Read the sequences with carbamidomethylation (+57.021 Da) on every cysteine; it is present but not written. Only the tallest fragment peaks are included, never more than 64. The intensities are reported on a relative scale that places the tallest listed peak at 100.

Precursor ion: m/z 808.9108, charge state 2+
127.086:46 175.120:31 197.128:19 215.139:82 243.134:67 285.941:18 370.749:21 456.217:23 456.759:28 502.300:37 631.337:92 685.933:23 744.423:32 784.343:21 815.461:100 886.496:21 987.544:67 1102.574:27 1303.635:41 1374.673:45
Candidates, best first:
  ELAGGSDTAAIENQIK 99%
Formula: C67H113N19O27
Precursor error: +1.1 ppm
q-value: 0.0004
Protein: Chaperone protein HscA homolog (hscA, Q51382)
Location: 572-587
Observed mass: 1615.807 Da
Residues whose order the peaks leave open: E1-L2, G4-S6, N13-K16
Fragment assignments: y4 = 502.30 | y5 = 631.34 | y6 = 744.42 | y7 = 815.46 | y8 = 886.50 | y9 = 987.54 | y10 = 1102.57 | y13 = 1303.64 | y14 = 1374.67 | b2 = 243.13 | b9-H2O = 784.34 | a2 = 215.14

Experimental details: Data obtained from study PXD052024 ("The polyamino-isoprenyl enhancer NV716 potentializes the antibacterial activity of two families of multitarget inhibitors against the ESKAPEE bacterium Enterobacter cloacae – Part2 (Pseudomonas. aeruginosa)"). The biological source of the sample is Pseudomonas aeruginosa BWHPSA046. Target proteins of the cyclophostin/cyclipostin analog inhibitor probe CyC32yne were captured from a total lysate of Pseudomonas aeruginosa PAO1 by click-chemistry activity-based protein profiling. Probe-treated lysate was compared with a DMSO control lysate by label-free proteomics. Recorded for this sample: strain: PAO1; material: total cell lysate; extract: streptavidin enrichment of desthiobiotin-clicked proteins. The protease here was trypsin. Instrument | Q Exactive Plus. Peaks come from MaxQuant's processed lists, in which most multiply charged fragments are given as 1+.